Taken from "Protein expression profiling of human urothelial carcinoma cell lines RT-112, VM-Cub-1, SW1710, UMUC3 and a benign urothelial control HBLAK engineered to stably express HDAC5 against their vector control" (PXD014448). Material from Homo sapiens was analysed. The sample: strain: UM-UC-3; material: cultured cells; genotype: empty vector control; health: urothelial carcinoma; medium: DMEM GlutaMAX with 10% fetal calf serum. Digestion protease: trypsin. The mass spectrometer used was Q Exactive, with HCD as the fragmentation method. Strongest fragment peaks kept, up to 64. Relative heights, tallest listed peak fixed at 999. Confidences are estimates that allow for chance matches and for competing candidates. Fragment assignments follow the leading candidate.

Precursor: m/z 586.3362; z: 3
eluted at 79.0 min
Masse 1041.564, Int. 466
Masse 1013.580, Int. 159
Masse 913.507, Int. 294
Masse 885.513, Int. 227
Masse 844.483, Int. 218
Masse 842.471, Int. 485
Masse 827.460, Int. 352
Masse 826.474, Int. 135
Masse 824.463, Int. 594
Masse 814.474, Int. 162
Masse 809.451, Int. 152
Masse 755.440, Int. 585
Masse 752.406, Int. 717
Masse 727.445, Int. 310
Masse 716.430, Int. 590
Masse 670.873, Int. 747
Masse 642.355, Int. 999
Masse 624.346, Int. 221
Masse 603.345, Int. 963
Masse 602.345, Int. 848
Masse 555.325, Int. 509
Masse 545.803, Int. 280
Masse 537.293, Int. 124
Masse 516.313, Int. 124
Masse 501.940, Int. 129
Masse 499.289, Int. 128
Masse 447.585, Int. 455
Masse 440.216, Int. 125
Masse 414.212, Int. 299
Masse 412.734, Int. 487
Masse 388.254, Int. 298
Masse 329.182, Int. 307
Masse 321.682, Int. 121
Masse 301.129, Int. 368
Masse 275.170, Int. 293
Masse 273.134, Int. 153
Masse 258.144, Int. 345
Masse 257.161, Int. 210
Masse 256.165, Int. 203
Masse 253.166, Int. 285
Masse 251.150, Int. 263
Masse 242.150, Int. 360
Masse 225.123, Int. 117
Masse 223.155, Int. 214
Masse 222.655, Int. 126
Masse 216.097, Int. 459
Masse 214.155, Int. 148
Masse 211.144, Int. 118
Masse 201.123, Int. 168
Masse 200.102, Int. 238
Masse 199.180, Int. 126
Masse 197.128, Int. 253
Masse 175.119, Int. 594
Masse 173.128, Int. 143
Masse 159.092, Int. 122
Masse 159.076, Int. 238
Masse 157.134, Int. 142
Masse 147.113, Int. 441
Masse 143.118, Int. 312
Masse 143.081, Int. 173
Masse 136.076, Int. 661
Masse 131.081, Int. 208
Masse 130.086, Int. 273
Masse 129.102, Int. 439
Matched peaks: {"y1": 147.113, "y2": 275.170, "y3": 388.254, "y4": 516.313, "y5": 603.345, "y6": 716.430, "y7": 844.483, "b4": 555.325, "b5": 642.355, "b5(2+)": 321.682, "b6": 755.440, "b7": 842.471, "b8": 913.507, "b9": 1041.564, "y1-H2O": 129.102, "y1-NH3": 130.086, "y2-H2O": 257.161, "y2-NH3": 258.144, "y4-NH3": 499.289, "y7-H2O": 826.474, "y7-NH3": 827.460, "b5-H2O": 624.346, "b7-H2O": 824.463, "b7-H2O(2+)": 412.734, "a1": 143.118, "a6": 727.445, "a7": 814.474, "a8": 885.513, "int SA-CO": 131.081, "int SA": 159.076, "int SL-CO": 173.128, "int AQ": 200.102, "int SL": 201.123, "int QL-CO": 214.155, "int SQ": 216.097, "int QL": 242.150, "int QLS": 329.182}
Interpretation: [Carbamidomethyl]-IRIDSLSAQLSQLQK, 0.55; or IRID[Carbamidomethyl]SLSAQLSQLQK, 0.10
The doubt is over which residue is modified.